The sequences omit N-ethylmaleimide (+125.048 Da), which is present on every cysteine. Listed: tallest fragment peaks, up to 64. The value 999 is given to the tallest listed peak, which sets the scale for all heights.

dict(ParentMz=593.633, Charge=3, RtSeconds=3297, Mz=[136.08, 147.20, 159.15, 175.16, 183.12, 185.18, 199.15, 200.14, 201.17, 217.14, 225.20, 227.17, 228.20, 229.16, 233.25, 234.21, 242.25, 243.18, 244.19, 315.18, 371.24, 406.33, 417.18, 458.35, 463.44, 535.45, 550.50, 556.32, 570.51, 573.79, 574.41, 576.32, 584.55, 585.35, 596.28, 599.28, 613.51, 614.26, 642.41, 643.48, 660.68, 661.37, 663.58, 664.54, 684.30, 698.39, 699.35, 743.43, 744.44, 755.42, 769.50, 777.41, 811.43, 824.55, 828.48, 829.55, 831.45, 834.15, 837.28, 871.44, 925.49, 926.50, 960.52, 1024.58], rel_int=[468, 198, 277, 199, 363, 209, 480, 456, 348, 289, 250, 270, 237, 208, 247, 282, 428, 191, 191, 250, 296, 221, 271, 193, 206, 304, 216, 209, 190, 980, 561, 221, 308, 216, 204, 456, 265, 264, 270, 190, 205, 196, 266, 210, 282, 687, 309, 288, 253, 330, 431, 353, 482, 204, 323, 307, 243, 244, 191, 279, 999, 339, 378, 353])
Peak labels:
- 147.20: y1
- 234.21: y2
- 371.24: y3
- 599.28: y4
- 698.39: y5
- 811.43: y6
- 406.33: y6 2+
- 925.49: y7
- 463.44: y7 2+
- 1024.58: y8
- 769.50: y13 2+
- 556.32: y14 3+
- 242.25: b2
- 684.30: b6
- 755.42: b7
- 217.14: y2-NH3
- 824.55: y14-H2O 2+
- 225.20: b2-NH3
- 699.35: y5 M+1
- 926.50: y7 M+1
Call: LQAQQDAVNIVCHSK, probability 0.99
Chemical formula: C75H123N23O25S | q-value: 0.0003 | Observed mass: 1777.877 Da

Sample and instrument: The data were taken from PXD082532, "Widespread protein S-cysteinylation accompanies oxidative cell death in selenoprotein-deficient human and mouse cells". Species listed for the study: Homo sapiens and Mus musculus. In situ TCA precipitation, lysis with NEM thiol blocking, acetone re-precipitation, in-gel trypsin digestion; C18 nanoLC 130-min gradient, Orbitrap Fusion Lumos with FAIMS (-40/-55/-70 V), DDA with HCD and ion-trap MS2. Experimental condition: extract: in-gel tryptic digest. The protein sample was treated with trypsin for digestion. Spectra were recorded on Orbitrap Fusion Lumos using HCD fragmentation. Fragments were measured at unit resolution, so match them within 0.5 m/z.